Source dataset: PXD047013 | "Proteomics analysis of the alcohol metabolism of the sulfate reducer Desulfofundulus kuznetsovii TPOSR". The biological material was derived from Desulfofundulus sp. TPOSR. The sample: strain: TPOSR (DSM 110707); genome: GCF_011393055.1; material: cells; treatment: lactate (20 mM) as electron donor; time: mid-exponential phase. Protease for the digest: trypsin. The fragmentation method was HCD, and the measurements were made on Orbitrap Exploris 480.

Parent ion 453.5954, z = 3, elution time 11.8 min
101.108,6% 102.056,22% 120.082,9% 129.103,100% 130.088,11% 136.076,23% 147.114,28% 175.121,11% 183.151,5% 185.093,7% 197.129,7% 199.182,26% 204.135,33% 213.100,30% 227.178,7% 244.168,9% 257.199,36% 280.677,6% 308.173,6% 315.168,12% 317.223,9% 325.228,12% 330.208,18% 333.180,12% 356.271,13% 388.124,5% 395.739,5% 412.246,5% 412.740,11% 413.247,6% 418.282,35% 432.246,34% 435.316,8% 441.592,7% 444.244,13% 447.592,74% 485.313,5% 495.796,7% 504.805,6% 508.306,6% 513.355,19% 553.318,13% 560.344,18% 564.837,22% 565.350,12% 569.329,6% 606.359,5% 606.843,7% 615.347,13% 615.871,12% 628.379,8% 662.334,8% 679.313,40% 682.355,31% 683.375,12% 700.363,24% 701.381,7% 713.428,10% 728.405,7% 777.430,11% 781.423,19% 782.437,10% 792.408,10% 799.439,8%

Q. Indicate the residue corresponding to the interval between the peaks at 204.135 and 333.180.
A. The distance between the peaks is 129.045, which fits the residue mass of glutamate (E), 129.043.

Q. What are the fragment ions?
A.
| m/z | ion |
|---|---|
| 147.114 | y(1) +K |
| 204.135 | y(2) +G |
| 333.180 | y(3) +E |
| 432.246 | y(4) +V |
| 560.344 | y(5) +K |
| 280.677 | y(5)++ |
| 330.208 | y(6)++ +V |
| 508.306 | y(9)++ +RAE |
| 564.837 | y(10)++ +I |
| 700.363 | b(6) |
| 799.439 | b(7) +V |
| 606.843 | b(11)++ |
| 129.103 | y(1)-H2O |
| 130.088 | y(1)-NH3 |
| 315.168 | y(3)-H2O |
| 606.359 | y(11)-H2O++ |
| 553.318 | b(5)-H2O |
| 682.355 | b(6)-H2O |
| 781.423 | b(7)-H2O |
| 504.805 | b(9)-H2O++ |
| 569.329 | b(10)-H2O++ |
| 102.056 | a(1) |
| 447.592 | parent-H2O+++ |
| 101.108 | Imm-K |

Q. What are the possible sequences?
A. ETIRAEVKVEGK
ID confidence: 99%

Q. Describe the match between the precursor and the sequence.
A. Error +5.8 ppm vs. calculated m/z 453.5928.

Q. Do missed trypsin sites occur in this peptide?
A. Missed cleavages: 2; C-terminal to R4 and K8.

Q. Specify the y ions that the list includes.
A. y1, y2, y3, y4, y5, y6, y9 and y10.